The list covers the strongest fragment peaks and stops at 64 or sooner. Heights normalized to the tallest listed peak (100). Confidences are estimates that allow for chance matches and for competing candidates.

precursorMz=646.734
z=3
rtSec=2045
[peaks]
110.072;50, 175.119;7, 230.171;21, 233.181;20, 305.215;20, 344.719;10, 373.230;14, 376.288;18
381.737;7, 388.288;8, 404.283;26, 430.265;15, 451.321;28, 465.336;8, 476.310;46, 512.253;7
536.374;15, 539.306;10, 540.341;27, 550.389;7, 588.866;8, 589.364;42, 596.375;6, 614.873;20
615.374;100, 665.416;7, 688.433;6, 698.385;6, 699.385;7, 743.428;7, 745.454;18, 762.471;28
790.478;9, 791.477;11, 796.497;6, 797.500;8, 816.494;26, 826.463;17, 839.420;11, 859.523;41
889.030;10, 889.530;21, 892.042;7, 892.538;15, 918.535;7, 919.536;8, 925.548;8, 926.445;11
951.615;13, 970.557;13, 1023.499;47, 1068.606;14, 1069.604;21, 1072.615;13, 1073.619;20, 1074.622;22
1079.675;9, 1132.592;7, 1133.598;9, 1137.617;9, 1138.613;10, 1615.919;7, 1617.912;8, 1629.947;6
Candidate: unknown
Measured neutral mass: 1937.180 Da

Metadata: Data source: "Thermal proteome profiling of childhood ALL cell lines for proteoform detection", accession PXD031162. Sampled organism(s): Homo sapiens. Conditions of this sample: material: cells; health: childhood B cell precursor acute lymphoblastic leukemia; extract: soluble protein after heat treatment; fraction: 55. Protein digestion was performed with trypsin. How were the spectra acquired? On Q Exactive HF, using HCD.